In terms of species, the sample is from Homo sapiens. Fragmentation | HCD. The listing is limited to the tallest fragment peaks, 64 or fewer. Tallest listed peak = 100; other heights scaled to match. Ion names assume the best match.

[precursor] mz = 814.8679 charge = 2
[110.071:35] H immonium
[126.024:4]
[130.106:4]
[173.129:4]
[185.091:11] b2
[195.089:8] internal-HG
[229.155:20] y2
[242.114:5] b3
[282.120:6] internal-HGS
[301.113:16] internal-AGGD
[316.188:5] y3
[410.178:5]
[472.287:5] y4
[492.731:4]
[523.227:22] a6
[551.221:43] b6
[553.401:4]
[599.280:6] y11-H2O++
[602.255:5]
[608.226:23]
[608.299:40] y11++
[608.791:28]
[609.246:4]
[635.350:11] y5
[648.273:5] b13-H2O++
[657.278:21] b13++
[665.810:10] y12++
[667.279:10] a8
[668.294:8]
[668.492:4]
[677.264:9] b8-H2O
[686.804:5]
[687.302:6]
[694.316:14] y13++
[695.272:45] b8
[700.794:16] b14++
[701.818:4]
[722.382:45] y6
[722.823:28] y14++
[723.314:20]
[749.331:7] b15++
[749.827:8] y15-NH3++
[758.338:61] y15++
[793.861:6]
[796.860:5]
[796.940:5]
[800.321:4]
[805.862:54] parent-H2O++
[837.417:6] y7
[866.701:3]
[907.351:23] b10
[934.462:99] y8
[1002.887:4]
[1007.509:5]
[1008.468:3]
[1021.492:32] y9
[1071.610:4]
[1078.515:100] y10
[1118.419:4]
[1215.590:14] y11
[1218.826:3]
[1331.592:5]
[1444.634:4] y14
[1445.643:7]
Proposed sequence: (+42.01)-AAGGDHGSPDSYRSPL, probability 99%
Error: -0.9 ppm
Protein's organism: Homo sapiens
Measured neutral mass: 1627.721 Da
Residues the ladder does not order: none